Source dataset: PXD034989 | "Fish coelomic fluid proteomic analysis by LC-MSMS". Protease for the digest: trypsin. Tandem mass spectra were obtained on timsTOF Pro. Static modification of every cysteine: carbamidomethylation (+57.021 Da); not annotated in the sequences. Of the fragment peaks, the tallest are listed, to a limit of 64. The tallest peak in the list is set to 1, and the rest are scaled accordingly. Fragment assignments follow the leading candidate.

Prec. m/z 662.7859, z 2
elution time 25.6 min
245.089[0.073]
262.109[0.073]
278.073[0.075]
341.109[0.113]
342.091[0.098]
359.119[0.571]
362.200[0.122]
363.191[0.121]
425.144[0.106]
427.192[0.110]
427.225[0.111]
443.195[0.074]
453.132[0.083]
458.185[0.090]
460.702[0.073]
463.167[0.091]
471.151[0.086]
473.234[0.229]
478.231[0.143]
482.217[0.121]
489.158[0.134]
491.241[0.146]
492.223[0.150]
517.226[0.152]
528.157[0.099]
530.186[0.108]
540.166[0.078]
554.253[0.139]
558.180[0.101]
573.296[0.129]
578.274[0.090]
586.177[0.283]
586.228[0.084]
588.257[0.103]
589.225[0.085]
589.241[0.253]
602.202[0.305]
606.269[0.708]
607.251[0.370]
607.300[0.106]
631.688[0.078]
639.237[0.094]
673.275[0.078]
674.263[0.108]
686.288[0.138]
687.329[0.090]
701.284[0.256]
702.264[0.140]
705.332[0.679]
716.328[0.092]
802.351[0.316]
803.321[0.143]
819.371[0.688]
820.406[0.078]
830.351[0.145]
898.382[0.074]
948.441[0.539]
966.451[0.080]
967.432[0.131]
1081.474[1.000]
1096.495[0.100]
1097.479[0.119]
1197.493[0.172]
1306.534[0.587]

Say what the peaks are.
ion	m/z
b3-H2O	341.109
b3-NH3	342.091
b3	359.119
y3	362.200
NVDE internal	458.185
y4-H2O	473.234
b4-NH3	489.158
y4	491.241
y5-H2O	588.257
y5-NH3	589.241
y5	606.269
y6-H2O	687.329
b6-H2O	701.284
b6-NH3	702.264
y6	705.332
y7-NH3	802.351
y7	819.371
y8-H2O	948.441
y8	966.451
y9	1081.474

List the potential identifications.
QDDFNVDENTK
Probability correct: 99%

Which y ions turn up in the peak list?
y3, y4, y5, y6, y7, y8 and y9.

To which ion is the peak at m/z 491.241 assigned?
The peak at m/z 491.241 is y4: the last 4 residues (ENTK), charge 1+.

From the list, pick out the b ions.
b3.

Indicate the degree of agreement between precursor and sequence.
m/z (calc) = 662.7862; error = -0.5 ppm.